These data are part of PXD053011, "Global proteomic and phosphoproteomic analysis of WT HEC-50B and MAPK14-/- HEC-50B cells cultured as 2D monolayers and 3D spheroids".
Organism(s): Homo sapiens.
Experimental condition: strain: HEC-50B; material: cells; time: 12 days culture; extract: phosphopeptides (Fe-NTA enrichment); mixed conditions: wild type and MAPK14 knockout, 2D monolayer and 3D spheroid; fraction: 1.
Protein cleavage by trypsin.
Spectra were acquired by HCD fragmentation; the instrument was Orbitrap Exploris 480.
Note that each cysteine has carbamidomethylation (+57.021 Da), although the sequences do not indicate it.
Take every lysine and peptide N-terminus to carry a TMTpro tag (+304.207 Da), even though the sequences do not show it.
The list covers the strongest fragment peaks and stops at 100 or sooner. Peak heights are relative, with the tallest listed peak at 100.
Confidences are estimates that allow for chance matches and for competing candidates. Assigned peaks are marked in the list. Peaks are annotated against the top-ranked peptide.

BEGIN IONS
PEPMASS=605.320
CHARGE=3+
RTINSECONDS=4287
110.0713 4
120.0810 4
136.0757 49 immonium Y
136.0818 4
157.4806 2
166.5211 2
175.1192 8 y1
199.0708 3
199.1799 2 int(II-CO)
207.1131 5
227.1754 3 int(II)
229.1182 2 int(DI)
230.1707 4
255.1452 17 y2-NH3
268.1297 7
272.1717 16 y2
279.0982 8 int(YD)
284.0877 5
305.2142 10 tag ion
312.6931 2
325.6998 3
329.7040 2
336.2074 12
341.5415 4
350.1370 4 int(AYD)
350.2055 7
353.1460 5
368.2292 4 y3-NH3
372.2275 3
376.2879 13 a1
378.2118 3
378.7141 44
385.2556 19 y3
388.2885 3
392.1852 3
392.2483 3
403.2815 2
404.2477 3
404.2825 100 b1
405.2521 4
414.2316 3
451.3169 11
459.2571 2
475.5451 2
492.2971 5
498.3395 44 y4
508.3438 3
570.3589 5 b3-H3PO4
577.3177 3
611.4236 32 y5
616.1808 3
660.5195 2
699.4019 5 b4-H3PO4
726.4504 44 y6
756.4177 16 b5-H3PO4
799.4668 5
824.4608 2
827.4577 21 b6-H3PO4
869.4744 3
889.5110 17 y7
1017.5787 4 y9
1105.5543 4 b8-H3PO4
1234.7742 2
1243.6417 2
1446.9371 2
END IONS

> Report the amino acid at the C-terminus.
Arginine (R).

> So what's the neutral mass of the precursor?
Multiplying (m/z − 1.00728) by 3 gives a neutral mass of 1812.938 Da.

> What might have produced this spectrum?
VPS[Phospho]EGAYDIILPR (prob. 99%)

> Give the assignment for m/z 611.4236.
Identity of m/z 611.4236: y5 - the last 5 residues (IILPR), charge 1+.

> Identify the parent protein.
G-protein coupled receptor family C group 5 member C (GPRC5C, Q9NQ84), residues 381 to 393.

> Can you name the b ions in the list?
b1.

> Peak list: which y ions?
y1, y2, y3, y4, y5, y6, y7 and y9.